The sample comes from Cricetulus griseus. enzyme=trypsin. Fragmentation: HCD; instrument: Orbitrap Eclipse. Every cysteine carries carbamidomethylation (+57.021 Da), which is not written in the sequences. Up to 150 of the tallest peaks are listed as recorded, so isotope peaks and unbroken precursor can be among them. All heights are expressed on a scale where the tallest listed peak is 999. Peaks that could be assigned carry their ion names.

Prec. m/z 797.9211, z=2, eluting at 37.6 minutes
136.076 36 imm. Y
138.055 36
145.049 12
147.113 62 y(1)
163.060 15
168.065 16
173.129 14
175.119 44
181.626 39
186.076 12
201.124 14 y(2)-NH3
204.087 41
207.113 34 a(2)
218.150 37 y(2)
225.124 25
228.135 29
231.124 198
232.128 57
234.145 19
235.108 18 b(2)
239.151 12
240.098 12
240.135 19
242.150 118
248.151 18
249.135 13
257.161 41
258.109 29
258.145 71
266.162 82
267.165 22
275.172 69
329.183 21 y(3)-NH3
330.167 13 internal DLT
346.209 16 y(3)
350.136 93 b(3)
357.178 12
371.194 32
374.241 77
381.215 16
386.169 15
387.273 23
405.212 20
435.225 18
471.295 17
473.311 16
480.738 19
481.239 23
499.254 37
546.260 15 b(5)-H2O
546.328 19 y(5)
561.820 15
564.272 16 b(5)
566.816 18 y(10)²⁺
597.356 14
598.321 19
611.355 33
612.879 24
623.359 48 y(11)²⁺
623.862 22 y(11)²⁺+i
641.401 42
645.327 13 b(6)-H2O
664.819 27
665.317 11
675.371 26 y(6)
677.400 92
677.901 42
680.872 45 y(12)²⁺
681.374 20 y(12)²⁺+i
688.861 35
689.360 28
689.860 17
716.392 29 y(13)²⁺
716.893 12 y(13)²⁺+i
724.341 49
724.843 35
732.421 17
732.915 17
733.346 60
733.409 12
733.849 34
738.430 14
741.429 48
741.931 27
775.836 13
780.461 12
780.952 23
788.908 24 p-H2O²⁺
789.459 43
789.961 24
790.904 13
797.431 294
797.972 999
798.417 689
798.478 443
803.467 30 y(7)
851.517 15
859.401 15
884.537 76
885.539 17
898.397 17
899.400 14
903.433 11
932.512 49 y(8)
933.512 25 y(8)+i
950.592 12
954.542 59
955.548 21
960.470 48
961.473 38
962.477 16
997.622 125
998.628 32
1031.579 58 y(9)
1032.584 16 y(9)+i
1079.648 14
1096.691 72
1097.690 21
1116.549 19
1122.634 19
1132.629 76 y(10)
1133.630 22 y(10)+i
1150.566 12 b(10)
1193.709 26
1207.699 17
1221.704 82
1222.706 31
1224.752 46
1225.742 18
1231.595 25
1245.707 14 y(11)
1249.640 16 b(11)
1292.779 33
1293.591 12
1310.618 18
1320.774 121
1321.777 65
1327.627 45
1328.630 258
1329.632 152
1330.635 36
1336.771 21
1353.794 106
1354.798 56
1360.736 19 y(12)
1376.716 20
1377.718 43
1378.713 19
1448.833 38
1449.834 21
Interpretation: YADLTVEKETVQAK, 99%
Calculated mass: 1593.8250 Da | Intensity explained: 13% | Backbone bonds with an ion: 13 of 13 | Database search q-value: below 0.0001 | Measured neutral mass: 1593.828 Da